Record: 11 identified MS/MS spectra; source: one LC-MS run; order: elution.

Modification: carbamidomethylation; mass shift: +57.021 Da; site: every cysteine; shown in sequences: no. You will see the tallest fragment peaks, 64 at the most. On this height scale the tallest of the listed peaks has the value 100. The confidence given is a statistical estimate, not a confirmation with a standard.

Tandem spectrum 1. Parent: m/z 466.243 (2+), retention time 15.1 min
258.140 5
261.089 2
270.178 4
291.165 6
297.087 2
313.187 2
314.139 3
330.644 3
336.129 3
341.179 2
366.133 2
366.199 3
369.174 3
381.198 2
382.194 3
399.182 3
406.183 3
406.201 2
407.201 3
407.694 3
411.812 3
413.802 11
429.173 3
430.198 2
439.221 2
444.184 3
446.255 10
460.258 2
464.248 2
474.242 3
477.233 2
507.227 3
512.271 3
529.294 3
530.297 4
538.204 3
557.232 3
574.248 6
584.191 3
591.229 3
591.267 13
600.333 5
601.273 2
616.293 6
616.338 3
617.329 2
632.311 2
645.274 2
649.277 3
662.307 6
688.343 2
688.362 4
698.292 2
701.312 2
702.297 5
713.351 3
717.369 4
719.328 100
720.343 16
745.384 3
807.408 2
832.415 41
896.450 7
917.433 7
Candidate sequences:
* VLGANADGSK | 0.99
Calculated monoisotopic mass: 930.4771 Da | Source protein: Catalase-peroxidase (katG, O31066) | Residues: 620-629 | Precursor neutral mass: 930.471 Da | Stretches of unproven order: A6-D7, G8-K10
Annotation:
258.140 5 n/a
261.089 2 n/a
270.178 4 b3+
291.165 6 y3+
297.087 2 n/a
313.187 2 n/a
314.139 3 n/a
330.644 3 n/a
336.129 3 n/a
341.179 2 n/a
366.133 2 n/a
366.199 3 n/a
369.174 3 n/a
381.198 2 n/a
382.194 3 n/a
399.182 3 n/a
406.183 3 n/a
406.201 2 n/a
407.201 3 n/a
407.694 3 n/a
411.812 3 n/a
413.802 11 n/a
429.173 3 n/a
430.198 2 n/a
439.221 2 n/a
444.184 3 n/a
446.255 10 n/a
460.258 2 n/a
464.248 2 n/a
474.242 3 n/a
477.233 2 y5+
507.227 3 n/a
512.271 3 n/a
529.294 3 n/a
530.297 4 n/a
538.204 3 n/a
557.232 3 n/a
574.248 6 y6-NH3+
584.191 3 n/a
591.229 3 n/a
591.267 13 y6+
600.333 5 n/a
601.273 2 n/a
616.293 6 n/a
616.338 3 n/a
617.329 2 n/a
632.311 2 n/a
645.274 2 y7-NH3+
649.277 3 n/a
662.307 6 y7+
688.343 2 n/a
688.362 4 n/a
698.292 2 n/a
701.312 2 y8-H2O+
702.297 5 y8-NH3+
713.351 3 n/a
717.369 4 n/a
719.328 100 y8+
720.343 16 n/a
745.384 3 n/a
807.408 2 n/a
832.415 41 y9+
896.450 7 n/a
917.433 7 n/a

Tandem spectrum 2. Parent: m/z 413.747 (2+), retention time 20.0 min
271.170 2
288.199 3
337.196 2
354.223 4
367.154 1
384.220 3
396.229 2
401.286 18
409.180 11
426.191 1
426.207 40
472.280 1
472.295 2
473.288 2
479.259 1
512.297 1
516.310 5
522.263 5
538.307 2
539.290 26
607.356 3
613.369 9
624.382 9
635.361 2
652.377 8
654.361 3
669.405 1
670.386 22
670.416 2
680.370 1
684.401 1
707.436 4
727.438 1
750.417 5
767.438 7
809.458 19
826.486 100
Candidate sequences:
* RGPDILR | 0.99
Calculated monoisotopic mass: 825.4821 Da | Source protein: Low-affinity zinc transport protein (CCNA_00323, A0A0H3C3B1) | Residues: 297-303 | Precursor neutral mass: 825.479 Da | Stretches of unproven order: none
Annotation:
271.170 2 n/a
288.199 3 y2+
337.196 2 n/a
354.223 4 n/a
367.154 1 n/a
384.220 3 n/a
396.229 2 n/a
401.286 18 y3+
409.180 11 b4-NH3+
426.191 1 n/a
426.207 40 b4+
472.280 1 n/a
472.295 2 n/a
473.288 2 n/a
479.259 1 n/a
512.297 1 n/a
516.310 5 y4+
522.263 5 b5-NH3+
538.307 2 n/a
539.290 26 b5+
607.356 3 n/a
613.369 9 y5+
624.382 9 a6+
635.361 2 n/a
652.377 8 b6+
654.361 3 n/a
669.405 1 n/a
670.386 22 y6+
670.416 2 n/a
680.370 1 n/a
684.401 1 n/a
707.436 4 n/a
727.438 1 n/a
750.417 5 n/a
767.438 7 n/a
809.458 19 n/a
826.486 100 parent+

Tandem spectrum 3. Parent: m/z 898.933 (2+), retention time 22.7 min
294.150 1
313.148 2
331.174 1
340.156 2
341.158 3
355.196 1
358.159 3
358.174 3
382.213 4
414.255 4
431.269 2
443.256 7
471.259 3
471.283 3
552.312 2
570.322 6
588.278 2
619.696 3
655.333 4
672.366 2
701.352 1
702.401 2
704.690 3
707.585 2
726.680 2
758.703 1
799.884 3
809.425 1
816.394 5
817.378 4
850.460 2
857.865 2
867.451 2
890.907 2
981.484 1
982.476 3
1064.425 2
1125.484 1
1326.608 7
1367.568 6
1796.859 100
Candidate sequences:
* AGASAIVMDDGHQNPSVK | 0.90
Calculated monoisotopic mass: 1795.8523 Da | Source protein: Tetraacyldisaccharide 4'-kinase (lpxK, B8GYH3) | Residues: 138-155 | Precursor neutral mass: 1795.851 Da | Stretches of unproven order: A1-A5, D10-G11, Q13-K18
Annotation:
294.150 1 n/a
313.148 2 n/a
331.174 1 n/a
340.156 2 b5-H2O+
341.158 3 n/a
355.196 1 n/a
358.159 3 n/a
358.174 3 b5+
382.213 4 n/a
414.255 4 n/a
431.269 2 n/a
443.256 7 n/a
471.259 3 b6+
471.283 3 n/a
552.312 2 b7-H2O+
570.322 6 b7+
588.278 2 n/a
619.696 3 n/a
655.333 4 y6-NH3+
672.366 2 y6+
701.352 1 b8+
702.401 2 n/a
704.690 3 n/a
707.585 2 n/a
726.680 2 n/a
758.703 1 n/a
799.884 3 n/a
809.425 1 y7+
816.394 5 b9+
817.378 4 b17-NH3++
850.460 2 n/a
857.865 2 n/a
867.451 2 n/a
890.907 2 n/a
981.484 1 y9+
982.476 3 n/a
1064.425 2 n/a
1125.484 1 b12+
1326.608 7 y12+
1367.568 6 n/a
1796.859 100 parent+

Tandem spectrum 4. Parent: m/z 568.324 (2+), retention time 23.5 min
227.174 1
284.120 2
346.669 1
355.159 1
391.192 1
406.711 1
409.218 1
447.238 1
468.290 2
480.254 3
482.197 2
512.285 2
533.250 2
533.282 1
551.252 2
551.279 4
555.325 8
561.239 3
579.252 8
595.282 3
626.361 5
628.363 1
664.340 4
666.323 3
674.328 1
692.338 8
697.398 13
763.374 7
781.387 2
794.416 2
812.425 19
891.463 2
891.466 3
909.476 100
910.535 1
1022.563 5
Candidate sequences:
* ILPDAASHLAK | 0.99
Calculated monoisotopic mass: 1134.6397 Da | Source protein: 3-methylmercaptopropionyl-CoA dehydrogenase (CCNA_00078, A0A0H3C3Q3) | Residues: 571-581 | Precursor neutral mass: 1134.633 Da | Stretches of unproven order: H8-K11
Annotation:
227.174 1 b2+
284.120 2 n/a
346.669 1 n/a
355.159 1 internal PDAA
391.192 1 n/a
406.711 1 n/a
409.218 1 internal ASHL
447.238 1 n/a
468.290 2 y4+
480.254 3 n/a
482.197 2 n/a
512.285 2 n/a
533.250 2 n/a
533.282 1 n/a
551.252 2 n/a
551.279 4 n/a
555.325 8 y5+
561.239 3 n/a
579.252 8 internal PDAASH
595.282 3 n/a
626.361 5 y6+
628.363 1 n/a
664.340 4 n/a
666.323 3 n/a
674.328 1 n/a
692.338 8 n/a
697.398 13 y7+
763.374 7 n/a
781.387 2 n/a
794.416 2 y8-H2O+
812.425 19 y8+
891.463 2 n/a
891.466 3 y9-H2O+
909.476 100 y9+
910.535 1 n/a
1022.563 5 y10+

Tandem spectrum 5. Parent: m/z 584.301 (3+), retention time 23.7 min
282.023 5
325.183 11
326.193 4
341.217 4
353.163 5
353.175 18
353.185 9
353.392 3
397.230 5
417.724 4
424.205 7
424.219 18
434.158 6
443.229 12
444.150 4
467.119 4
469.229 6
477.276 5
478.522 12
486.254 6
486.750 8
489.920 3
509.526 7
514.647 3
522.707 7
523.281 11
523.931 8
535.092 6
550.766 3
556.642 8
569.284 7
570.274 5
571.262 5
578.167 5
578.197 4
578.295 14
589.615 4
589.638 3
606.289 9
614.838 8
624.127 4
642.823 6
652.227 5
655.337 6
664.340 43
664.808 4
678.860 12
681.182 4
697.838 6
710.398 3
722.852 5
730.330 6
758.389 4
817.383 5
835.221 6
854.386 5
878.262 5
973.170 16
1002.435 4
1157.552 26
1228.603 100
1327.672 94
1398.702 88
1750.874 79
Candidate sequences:
* [-17.0265]-QAGLAVAGEHRDSTLSR | 0.90
Calculated monoisotopic mass: 1749.8758 Da | Source protein: TonB accessory protein exbB (exbB, A0A0H3CAE9) | Residues: 168-184 | Precursor neutral mass: 1749.881 Da | Stretches of unproven order: Q1-L4, G8-E9, R11-R17
Annotation:
282.023 5 n/a
325.183 11 n/a
326.193 4 n/a
341.217 4 internal GLAV
353.163 5 n/a
353.175 18 n/a
353.185 9 b4+
353.392 3 n/a
397.230 5 n/a
417.724 4 y7++
424.205 7 n/a
424.219 18 b5+
434.158 6 n/a
443.229 12 n/a
444.150 4 n/a
467.119 4 n/a
469.229 6 n/a
477.276 5 n/a
478.522 12 n/a
486.254 6 y8++
486.750 8 n/a
489.920 3 n/a
509.526 7 n/a
514.647 3 n/a
522.707 7 n/a
523.281 11 b6+
523.931 8 n/a
535.092 6 n/a
550.766 3 n/a
556.642 8 n/a
569.284 7 n/a
570.274 5 y10-H2O++
571.262 5 n/a
578.167 5 n/a
578.197 4 n/a
578.295 14 parent-H2O+++
589.615 4 n/a
589.638 3 n/a
606.289 9 y11-NH3++
614.838 8 n/a
624.127 4 n/a
642.823 6 n/a
652.227 5 n/a
655.337 6 y12-H2O++
664.340 43 y12++
664.808 4 n/a
678.860 12 n/a
681.182 4 n/a
697.838 6 n/a
710.398 3 n/a
722.852 5 n/a
730.330 6 n/a
758.389 4 n/a
817.383 5 n/a
835.221 6 n/a
854.386 5 n/a
878.262 5 n/a
973.170 16 n/a
1002.435 4 n/a
1157.552 26 y10+
1228.603 100 y11+
1327.672 94 y12+
1398.702 88 y13+
1750.874 79 parent+

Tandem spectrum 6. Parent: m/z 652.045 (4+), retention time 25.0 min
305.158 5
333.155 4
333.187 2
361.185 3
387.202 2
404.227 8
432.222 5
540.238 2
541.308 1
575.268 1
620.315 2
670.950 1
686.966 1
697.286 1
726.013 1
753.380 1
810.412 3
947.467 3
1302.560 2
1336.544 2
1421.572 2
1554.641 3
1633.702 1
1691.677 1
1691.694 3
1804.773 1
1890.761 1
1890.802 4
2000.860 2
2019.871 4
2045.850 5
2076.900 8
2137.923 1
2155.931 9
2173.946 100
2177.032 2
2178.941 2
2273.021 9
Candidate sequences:
* AGGFVPGGASLHNCMSDHGPDVASHK | 0.90
Calculated monoisotopic mass: 2604.1598 Da | Source protein: Homogentisate 1,2-dioxygenase (hmgA, B8H072) | Residues: 345-370 | Precursor neutral mass: 2604.151 Da | Stretches of unproven order: A1-F4, G8-S10, N13-M15, S16-D17, P20-D21, V22-K26
Annotation:
305.158 5 a4+
333.155 4 b4+
333.187 2 n/a
361.185 3 internal GGFV
387.202 2 n/a
404.227 8 a5+
432.222 5 b5+
540.238 2 n/a
541.308 1 y5+
575.268 1 y11++
620.315 2 n/a
670.950 1 n/a
686.966 1 n/a
697.286 1 n/a
726.013 1 n/a
753.380 1 y7+
810.412 3 y8+
947.467 3 y9+
1302.560 2 n/a
1336.544 2 n/a
1421.572 2 n/a
1554.641 3 y14+
1633.702 1 n/a
1691.677 1 n/a
1691.694 3 y15+
1804.773 1 y16+
1890.761 1 n/a
1890.802 4 n/a
2000.860 2 n/a
2019.871 4 y19+
2045.850 5 n/a
2076.900 8 y20+
2137.923 1 n/a
2155.931 9 y21-H2O+
2173.946 100 y21+
2177.032 2 n/a
2178.941 2 n/a
2273.021 9 y22+

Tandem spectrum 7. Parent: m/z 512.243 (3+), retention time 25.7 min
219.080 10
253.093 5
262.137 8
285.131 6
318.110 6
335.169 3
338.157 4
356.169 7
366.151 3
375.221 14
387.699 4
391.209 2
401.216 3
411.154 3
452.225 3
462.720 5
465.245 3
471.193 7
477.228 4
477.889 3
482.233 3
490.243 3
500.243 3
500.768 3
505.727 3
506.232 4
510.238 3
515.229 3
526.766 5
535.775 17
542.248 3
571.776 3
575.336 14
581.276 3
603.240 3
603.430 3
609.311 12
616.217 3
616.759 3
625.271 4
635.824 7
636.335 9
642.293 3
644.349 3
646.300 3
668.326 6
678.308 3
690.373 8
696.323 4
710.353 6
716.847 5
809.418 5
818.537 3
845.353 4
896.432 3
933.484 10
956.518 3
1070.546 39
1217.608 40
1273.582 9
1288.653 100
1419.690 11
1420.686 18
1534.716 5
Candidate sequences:
* DMAFHDKDSLLDK | 0.99
Calculated monoisotopic mass: 1533.7133 Da | Source protein: Peptidase, M14 family (CCNA_00313, A0A0H3C5L8) | Residues: 144-156 | Precursor neutral mass: 1533.707 Da | Stretches of unproven order: D6-K7, S9-L10, D12-K13
Annotation:
219.080 10 a2+
253.093 5 internal HD
262.137 8 y2+
285.131 6 internal FH
318.110 6 b3+
335.169 3 n/a
338.157 4 n/a
356.169 7 internal AFH
366.151 3 n/a
375.221 14 y3+
387.699 4 n/a
391.209 2 n/a
401.216 3 y7-NH3++
411.154 3 n/a
452.225 3 n/a
462.720 5 n/a
465.245 3 n/a
471.193 7 internal AFHD
477.228 4 n/a
477.889 3 n/a
482.233 3 n/a
490.243 3 n/a
500.243 3 n/a
500.768 3 n/a
505.727 3 n/a
506.232 4 parent-H2O+++
510.238 3 n/a
515.229 3 n/a
526.766 5 y9-H2O++
535.775 17 y9++
542.248 3 n/a
571.776 3 n/a
575.336 14 y5+
581.276 3 n/a
603.240 3 n/a
603.430 3 n/a
609.311 12 y10++
616.217 3 n/a
616.759 3 n/a
625.271 4 n/a
635.824 7 y11-H2O++
636.335 9 n/a
642.293 3 n/a
644.349 3 n/a
646.300 3 n/a
668.326 6 n/a
678.308 3 n/a
690.373 8 y6+
696.323 4 n/a
710.353 6 y12++
716.847 5 n/a
809.418 5 n/a
818.537 3 n/a
845.353 4 b7+
896.432 3 n/a
933.484 10 y8+
956.518 3 n/a
1070.546 39 y9+
1217.608 40 y10+
1273.582 9 b11+
1288.653 100 y11+
1419.690 11 y12+
1420.686 18 y12+ isotope
1534.716 5 parent+

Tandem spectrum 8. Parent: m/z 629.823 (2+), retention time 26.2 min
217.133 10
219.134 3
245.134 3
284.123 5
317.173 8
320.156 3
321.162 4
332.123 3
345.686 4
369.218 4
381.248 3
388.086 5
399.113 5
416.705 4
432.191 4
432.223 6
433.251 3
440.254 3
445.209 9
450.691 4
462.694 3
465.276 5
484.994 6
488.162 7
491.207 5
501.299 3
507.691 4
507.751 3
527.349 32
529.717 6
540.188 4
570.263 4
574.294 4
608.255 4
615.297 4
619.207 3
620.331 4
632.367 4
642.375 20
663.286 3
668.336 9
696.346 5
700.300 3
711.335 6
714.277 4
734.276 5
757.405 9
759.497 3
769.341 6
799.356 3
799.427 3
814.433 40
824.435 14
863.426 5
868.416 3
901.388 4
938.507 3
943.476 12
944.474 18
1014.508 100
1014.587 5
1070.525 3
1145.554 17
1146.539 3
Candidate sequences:
* IMAEGDDPALVK | 0.99
Calculated monoisotopic mass: 1257.6275 Da | Source protein: Phosphoglucosamine mutase (glmM, B8GXK7) | Residues: 424-435 | Precursor neutral mass: 1257.631 Da | Stretches of unproven order: P8-K12
Annotation:
217.133 10 a2+
219.134 3 n/a
245.134 3 b2+
284.123 5 internal DPA
317.173 8 n/a
320.156 3 n/a
321.162 4 n/a
332.123 3 n/a
345.686 4 n/a
369.218 4 n/a
381.248 3 internal PALV
388.086 5 n/a
399.113 5 n/a
416.705 4 n/a
432.191 4 n/a
432.223 6 n/a
433.251 3 n/a
440.254 3 n/a
445.209 9 b4+
450.691 4 n/a
462.694 3 n/a
465.276 5 n/a
484.994 6 n/a
488.162 7 n/a
491.207 5 n/a
501.299 3 n/a
507.691 4 n/a
507.751 3 y10++
527.349 32 y5+
529.717 6 n/a
540.188 4 n/a
570.263 4 n/a
574.294 4 n/a
608.255 4 n/a
615.297 4 n/a
619.207 3 n/a
620.331 4 n/a
632.367 4 n/a
642.375 20 y6+
663.286 3 n/a
668.336 9 n/a
696.346 5 n/a
700.300 3 n/a
711.335 6 n/a
714.277 4 b7-H2O+
734.276 5 n/a
757.405 9 y7+
759.497 3 n/a
769.341 6 n/a
799.356 3 n/a
799.427 3 n/a
814.433 40 y8+
824.435 14 n/a
863.426 5 n/a
868.416 3 n/a
901.388 4 n/a
938.507 3 n/a
943.476 12 y9+
944.474 18 n/a
1014.508 100 y10+
1014.587 5 n/a
1070.525 3 n/a
1145.554 17 y11+
1146.539 3 n/a

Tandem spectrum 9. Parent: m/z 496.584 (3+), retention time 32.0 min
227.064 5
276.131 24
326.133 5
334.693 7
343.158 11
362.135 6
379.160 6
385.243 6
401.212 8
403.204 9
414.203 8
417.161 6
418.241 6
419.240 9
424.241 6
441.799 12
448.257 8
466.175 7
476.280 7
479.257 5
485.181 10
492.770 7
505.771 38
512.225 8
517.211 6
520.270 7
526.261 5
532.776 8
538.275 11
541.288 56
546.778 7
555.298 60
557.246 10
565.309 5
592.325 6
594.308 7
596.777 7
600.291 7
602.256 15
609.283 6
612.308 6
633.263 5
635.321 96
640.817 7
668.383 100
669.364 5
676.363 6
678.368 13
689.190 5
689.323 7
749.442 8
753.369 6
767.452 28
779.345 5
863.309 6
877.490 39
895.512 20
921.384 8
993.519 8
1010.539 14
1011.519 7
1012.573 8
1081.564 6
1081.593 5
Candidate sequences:
* AFGMADQVLHSGVR | 0.99
Calculated monoisotopic mass: 1486.7351 Da | Source protein: Cell division protein FtsZ (ftsZ, B8H080) | Residues: 185-198 | Precursor neutral mass: 1486.730 Da | Stretches of unproven order: A1-F2, S11-R14
Annotation:
227.064 5 n/a
276.131 24 b3+
326.133 5 n/a
334.693 7 y6++
343.158 11 internal DQV
362.135 6 n/a
379.160 6 n/a
385.243 6 n/a
401.212 8 y4-NH3+
403.204 9 n/a
414.203 8 n/a
417.161 6 n/a
418.241 6 y4+
419.240 9 n/a
424.241 6 n/a
441.799 12 n/a
448.257 8 y8++
466.175 7 n/a
476.280 7 n/a
479.257 5 n/a
485.181 10 n/a
492.770 7 n/a
505.771 38 y9++
512.225 8 n/a
517.211 6 n/a
520.270 7 n/a
526.261 5 n/a
532.776 8 y10-NH3++
538.275 11 y5-NH3+
541.288 56 y10++
546.778 7 n/a
555.298 60 y5+
557.246 10 n/a
565.309 5 n/a
592.325 6 n/a
594.308 7 n/a
596.777 7 n/a
600.291 7 n/a
602.256 15 n/a
609.283 6 n/a
612.308 6 n/a
633.263 5 n/a
635.321 96 y12++
640.817 7 n/a
668.383 100 y6+
669.364 5 n/a
676.363 6 n/a
678.368 13 n/a
689.190 5 n/a
689.323 7 n/a
749.442 8 y7-H2O+
753.369 6 n/a
767.452 28 y7+
779.345 5 n/a
863.309 6 n/a
877.490 39 y8-H2O+
895.512 20 y8+
921.384 8 n/a
993.519 8 y9-NH3+
1010.539 14 y9+
1011.519 7 n/a
1012.573 8 n/a
1081.564 6 y10+
1081.593 5 n/a

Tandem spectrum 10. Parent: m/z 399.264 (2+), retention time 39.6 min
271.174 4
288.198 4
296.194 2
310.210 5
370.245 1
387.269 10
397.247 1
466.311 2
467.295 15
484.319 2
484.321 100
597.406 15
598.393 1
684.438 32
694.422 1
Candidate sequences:
* SLIPVLR | 0.95
Calculated monoisotopic mass: 796.5171 Da | Source protein: 3-ketoacyl-CoA thiolase (CCNA_00266, A0A0H3C4V4) | Residues: 194-200 | Precursor neutral mass: 796.513 Da | Stretches of unproven order: S1-L2, L6-R7
Annotation:
271.174 4 y2-NH3+
288.198 4 y2+
296.194 2 b3-H2O+
310.210 5 n/a
370.245 1 y3-NH3+
387.269 10 y3+
397.247 1 n/a
466.311 2 y4-H2O+
467.295 15 y4-NH3+
484.319 2 n/a
484.321 100 y4+
597.406 15 y5+
598.393 1 n/a
684.438 32 n/a
694.422 1 n/a

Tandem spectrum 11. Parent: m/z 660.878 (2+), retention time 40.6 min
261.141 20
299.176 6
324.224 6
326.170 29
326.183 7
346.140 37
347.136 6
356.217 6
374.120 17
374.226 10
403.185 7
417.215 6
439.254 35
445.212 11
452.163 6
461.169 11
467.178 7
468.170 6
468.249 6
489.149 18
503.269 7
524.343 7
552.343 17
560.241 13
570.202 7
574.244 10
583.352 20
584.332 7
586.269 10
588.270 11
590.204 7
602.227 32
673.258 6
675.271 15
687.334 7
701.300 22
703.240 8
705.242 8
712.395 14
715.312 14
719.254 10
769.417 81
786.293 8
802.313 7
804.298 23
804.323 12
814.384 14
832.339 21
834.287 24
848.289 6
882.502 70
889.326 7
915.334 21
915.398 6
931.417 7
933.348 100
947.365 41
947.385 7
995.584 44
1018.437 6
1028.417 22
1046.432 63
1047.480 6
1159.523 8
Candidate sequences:
* DPILIGEPITPR | 0.90
Calculated monoisotopic mass: 1319.7449 Da | Source protein: Pilus assembly protein CpaB (cpaB, A0A0H3CC71) | Residues: 130-141 | Precursor neutral mass: 1319.741 Da | Stretches of unproven order: D1-I3, P8-R12
Annotation:
261.141 20 n/a
299.176 6 n/a
324.224 6 n/a
326.170 29 b3+
326.183 7 n/a
346.140 37 n/a
347.136 6 n/a
356.217 6 n/a
374.120 17 n/a
374.226 10 n/a
403.185 7 n/a
417.215 6 n/a
439.254 35 b4+
445.212 11 n/a
452.163 6 n/a
461.169 11 n/a
467.178 7 n/a
468.170 6 n/a
468.249 6 n/a
489.149 18 n/a
503.269 7 n/a
524.343 7 a5+
552.343 17 b5+
560.241 13 n/a
570.202 7 n/a
574.244 10 n/a
583.352 20 y5+
584.332 7 n/a
586.269 10 n/a
588.270 11 n/a
590.204 7 n/a
602.227 32 n/a
673.258 6 n/a
675.271 15 n/a
687.334 7 n/a
701.300 22 n/a
703.240 8 n/a
705.242 8 n/a
712.395 14 y6+
715.312 14 n/a
719.254 10 n/a
769.417 81 y7+
786.293 8 n/a
802.313 7 n/a
804.298 23 n/a
804.323 12 n/a
814.384 14 n/a
832.339 21 n/a
834.287 24 n/a
848.289 6 n/a
882.502 70 y8+
889.326 7 n/a
915.334 21 n/a
915.398 6 n/a
931.417 7 n/a
933.348 100 n/a
947.365 41 n/a
947.385 7 n/a
995.584 44 y9+
1018.437 6 n/a
1028.417 22 n/a
1046.432 63 n/a
1047.480 6 n/a
1159.523 8 n/a

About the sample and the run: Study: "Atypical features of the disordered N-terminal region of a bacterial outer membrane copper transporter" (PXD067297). Biological source: Caulobacter vibrioides NA1000. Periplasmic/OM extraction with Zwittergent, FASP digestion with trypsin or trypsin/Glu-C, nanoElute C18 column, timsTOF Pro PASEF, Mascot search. Sample conditions: strain: NA1000; medium: PYE. Protein digestion was performed with trypsin. Instrument used: timsTOF Pro.